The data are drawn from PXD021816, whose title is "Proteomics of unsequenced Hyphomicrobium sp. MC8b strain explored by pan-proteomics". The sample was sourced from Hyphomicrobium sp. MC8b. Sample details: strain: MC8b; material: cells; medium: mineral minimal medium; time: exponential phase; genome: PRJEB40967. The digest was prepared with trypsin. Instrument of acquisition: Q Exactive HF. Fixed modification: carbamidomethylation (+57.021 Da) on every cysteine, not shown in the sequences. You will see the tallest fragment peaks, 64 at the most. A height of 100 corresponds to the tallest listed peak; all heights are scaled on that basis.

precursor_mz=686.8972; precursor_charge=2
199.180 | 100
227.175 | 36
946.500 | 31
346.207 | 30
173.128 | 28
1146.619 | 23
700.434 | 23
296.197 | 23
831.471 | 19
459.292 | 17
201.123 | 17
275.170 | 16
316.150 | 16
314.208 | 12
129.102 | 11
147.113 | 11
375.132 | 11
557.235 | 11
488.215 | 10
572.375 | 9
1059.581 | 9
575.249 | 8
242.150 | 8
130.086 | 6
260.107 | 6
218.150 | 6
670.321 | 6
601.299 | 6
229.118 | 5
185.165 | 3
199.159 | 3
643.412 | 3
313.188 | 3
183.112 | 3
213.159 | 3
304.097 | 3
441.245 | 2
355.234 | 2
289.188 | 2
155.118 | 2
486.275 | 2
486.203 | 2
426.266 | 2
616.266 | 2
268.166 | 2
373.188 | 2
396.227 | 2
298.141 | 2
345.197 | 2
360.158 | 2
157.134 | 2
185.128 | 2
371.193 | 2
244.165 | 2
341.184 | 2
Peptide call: LLSLDMGALIAGAK
Assignment confidence: confident, 99%
PTMs: none
Theoretical neutral mass: 1371.7796 Da
Error: +0.2 ppm
Cleavages seen: 12 of 13
Peak labels: {"147.11": "y_1", "218.15": "y_2", "275.17": "y_3", "346.21": "y_4", "459.29": "y_5", "572.38": "y_6", "643.41": "y_7", "700.43": "y_8", "831.47": "y_9", "946.50": "y_10", "1059.58": "y_11", "1146.62": "y_12", "227.18": "b_2", "314.21": "b_3", "129.10": "y_1-H2O", "130.09": "y_1-NH3", "201.12": "y_2-NH3", "296.20": "b_3-H2O", "199.18": "a_2", "157.13": "AL-CO internal", "185.13": "AL internal", "229.12": "LD internal", "242.15": "GAL internal", "260.11": "MGA internal", "298.14": "SLD-H2O internal", "304.10": "DMG internal", "313.19": "IAGA internal", "316.15": "SLD internal", "355.23": "GALI internal", "360.16": "LDM internal", "373.19": "MGAL internal", "375.13": "DMGA internal"}